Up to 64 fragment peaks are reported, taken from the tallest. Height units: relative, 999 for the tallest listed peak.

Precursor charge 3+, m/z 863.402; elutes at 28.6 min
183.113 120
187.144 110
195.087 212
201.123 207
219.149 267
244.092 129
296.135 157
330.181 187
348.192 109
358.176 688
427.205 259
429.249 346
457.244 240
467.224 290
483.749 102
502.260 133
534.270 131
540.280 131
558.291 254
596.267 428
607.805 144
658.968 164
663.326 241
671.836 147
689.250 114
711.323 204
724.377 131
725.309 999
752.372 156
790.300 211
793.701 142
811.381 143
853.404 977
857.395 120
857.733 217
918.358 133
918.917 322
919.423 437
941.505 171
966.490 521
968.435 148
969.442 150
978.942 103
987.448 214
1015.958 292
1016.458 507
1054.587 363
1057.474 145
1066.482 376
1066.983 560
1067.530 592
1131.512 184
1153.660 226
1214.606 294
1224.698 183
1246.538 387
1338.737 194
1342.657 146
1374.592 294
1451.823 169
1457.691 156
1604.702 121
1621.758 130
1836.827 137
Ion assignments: [(467.22, "y3 +YER"), (596.27, "y4 +E"), (725.31, "y5 +E"), (853.40, "y6 +K"), (427.21, "y6^2"), (966.49, "y7 +L"), (483.75, "y7^2"), (1067.53, "y8 +T"), (534.27, "y8^2"), (1214.61, "y9 +F"), (607.81, "y9^2"), (1342.66, "y10 +Q"), (671.84, "y10^2"), (1457.69, "y11 +D"), (1836.83, "y14 +SEY"), (918.92, "y14^2"), (987.45, "y15^2 +H"), (1015.96, "y16^2 +G"), (1066.48, "y17^2 +T"), (358.18, "b3 +(pyro)-QVF"), (457.24, "b4 +V"), (558.29, "b5 +T"), (752.37, "b7 +GH"), (1131.51, "b10 +SEY"), (1246.54, "b11 +D"), (1374.59, "b12 +Q"), (663.33, "y10-NH3^2"), (978.94, "y15-NH3^2"), (1057.47, "y17-H2O^2"), (540.28, "b5-H2O"), (1604.70, "b14-H2O"), (183.11, "a2"), (330.18, "a3"), (429.25, "a4"), (724.38, "a7"), (857.40, "precursor-H2O^3"), (857.73, "precursor-NH3^3"), (195.09, "int(GH)"), (201.12, "int(VT)"), (244.09, "int(DQ)"), (296.14, "int(TGH)"), (348.19, "int(FVT)"), (919.42, "y14^2 iso1"), (1016.46, "y16^2 iso1"), (1066.98, "y17^2 iso1")]
Sequence: (pyro)-QVFVTGHSEYDQFTLKEEYER (firm)
Mods: cyclisation to pyroglutamate on the N-terminus
Matched intensity: 79%
Protein match: Homoserine O-acetyltransferase (metAA, A3DGI7)
Position in protein: 229-249
Observed mass: 2587.184 Da
Order not shown by the fragments: Q1-F3, S8-Y10, Y19-R21

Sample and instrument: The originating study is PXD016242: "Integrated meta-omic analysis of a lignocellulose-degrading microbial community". Sample conditions: organism: SEM1b microbial consortium (Ruminiclostridium thermocellum, Coprothermobacter proteolyticus, Methanothermobacter thermautotrophicus and others); material: cells from culture; medium: spruce cellulose medium; time: 18 h. Cleaved with trypsin. Acquired on Q Exactive with HCD.